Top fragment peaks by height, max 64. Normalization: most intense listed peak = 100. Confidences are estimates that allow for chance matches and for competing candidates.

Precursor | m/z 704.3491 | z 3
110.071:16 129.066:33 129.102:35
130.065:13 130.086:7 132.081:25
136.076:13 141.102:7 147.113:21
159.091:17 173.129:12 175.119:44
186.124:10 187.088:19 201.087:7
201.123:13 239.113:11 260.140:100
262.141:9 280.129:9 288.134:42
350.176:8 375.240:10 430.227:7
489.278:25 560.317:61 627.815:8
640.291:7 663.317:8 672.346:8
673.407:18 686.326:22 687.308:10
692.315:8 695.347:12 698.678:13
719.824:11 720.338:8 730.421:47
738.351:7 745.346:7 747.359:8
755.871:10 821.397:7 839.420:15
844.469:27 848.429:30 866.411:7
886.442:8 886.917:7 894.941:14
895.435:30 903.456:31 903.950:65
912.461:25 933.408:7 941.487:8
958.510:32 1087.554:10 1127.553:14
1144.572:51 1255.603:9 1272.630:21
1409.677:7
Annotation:
  110.071 immonium H
  159.091 immonium W
  173.129 int SI-CO
  175.119 y1
  201.123 int SI
  239.113 int TH
  260.140 a2
  288.134 b2
  375.240 y3
  489.278 y4
  560.317 y5
  627.815 y12-H2O 2+
  673.407 y6
  698.678 precursor-NH3 3+
  719.824 b12 2+
  730.421 y7
  747.359 y14-NH3 2+
  755.871 y14 2+
  821.397 b6-H2O
  839.420 b6
  844.469 y8
  848.429 y15 2+
  903.456 y16-H2O 2+
  903.950 y16-NH3 2+
  912.461 y16 2+
  941.487 y9-NH3
  958.510 y9
  1087.554 y10
  1127.553 y11-NH3
  1144.572 y11
  1255.603 y12-NH3
  1272.630 y12
  1409.677 y13
Potential peptides:
1) TWQK[+57.0215]THQGENNGLANSIR: 0.85
Calculated mass: 2110.0304 Da
Bond coverage: 15 of 17
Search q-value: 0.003
Source protein: Laminin subunit alpha-3 (LAMA3, Q16787)
Species: Homo sapiens
Order not shown by the fragments: T1-W2, S16-I17

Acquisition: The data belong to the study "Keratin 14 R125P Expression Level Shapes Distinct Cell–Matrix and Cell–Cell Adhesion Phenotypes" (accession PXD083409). The sample comes from Homo sapiens. enzyme=trypsin. Run on Q Exactive HF.